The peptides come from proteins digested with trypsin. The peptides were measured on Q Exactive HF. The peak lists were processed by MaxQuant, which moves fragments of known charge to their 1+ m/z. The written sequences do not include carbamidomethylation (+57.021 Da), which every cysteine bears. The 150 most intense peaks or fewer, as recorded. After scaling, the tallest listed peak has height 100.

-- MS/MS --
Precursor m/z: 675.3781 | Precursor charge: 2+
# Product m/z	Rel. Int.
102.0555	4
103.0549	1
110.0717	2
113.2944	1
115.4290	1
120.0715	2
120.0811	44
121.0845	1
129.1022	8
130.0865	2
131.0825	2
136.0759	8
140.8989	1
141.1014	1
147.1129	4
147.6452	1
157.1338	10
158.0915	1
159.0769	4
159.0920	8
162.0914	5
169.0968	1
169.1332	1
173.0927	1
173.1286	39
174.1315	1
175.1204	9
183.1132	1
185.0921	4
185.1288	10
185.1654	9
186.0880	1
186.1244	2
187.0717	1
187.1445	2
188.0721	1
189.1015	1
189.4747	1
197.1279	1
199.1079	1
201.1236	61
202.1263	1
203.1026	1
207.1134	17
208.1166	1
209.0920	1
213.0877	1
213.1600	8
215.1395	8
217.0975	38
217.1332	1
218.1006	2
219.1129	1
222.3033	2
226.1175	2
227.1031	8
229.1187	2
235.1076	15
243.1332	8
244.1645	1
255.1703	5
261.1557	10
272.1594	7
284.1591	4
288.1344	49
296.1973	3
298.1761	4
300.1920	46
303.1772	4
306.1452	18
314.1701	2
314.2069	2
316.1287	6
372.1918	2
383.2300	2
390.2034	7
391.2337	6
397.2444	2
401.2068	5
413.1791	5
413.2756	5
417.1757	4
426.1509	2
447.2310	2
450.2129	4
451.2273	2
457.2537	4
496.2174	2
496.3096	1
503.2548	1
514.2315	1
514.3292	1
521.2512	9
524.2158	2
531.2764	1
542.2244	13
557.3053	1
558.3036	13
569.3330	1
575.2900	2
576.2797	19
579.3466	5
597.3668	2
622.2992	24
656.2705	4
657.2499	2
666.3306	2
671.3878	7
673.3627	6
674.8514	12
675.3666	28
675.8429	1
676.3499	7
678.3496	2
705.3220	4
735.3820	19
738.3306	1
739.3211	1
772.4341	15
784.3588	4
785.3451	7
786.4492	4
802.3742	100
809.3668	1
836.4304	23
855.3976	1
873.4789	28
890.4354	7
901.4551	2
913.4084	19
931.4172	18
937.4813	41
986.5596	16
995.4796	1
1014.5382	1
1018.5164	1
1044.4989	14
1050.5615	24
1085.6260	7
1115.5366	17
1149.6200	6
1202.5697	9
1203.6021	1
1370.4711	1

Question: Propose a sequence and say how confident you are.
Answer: SIVLTTITAM[+15.9949]GAR
Est. probability: 0.99

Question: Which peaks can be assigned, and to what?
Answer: {"175.1204": "y_1", "303.1772": "y_3", "450.2129": "y_4", "521.2512": "y_5", "622.2992": "y_6", "735.3820": "y_7", "836.4304": "y_8", "937.4813": "y_9", "1050.5615": "y_10", "1149.6200": "y_11", "201.1236": "b_2", "300.1920": "b_3", "413.2756": "b_4", "514.3292": "b_5", "158.0915": "y_1-NH3", "457.2537": "y_5-CH4SO", "558.3036": "y_6-CH4SO", "671.3878": "y_7-CH4SO", "772.4341": "y_8-CH4SO", "873.4789": "y_9-CH4SO", "986.5596": "y_10-CH4SO", "1085.6260": "y_11-CH4SO", "183.1132": "b_2-H2O", "496.3096": "b_5-H2O", "597.3668": "b_6-H2O", "173.1286": "a_2", "296.1973": "VLT-H2O internal", "314.2069": "VLT internal", "174.1315": "a_2 M+1", "202.1263": "b_2 M+1"}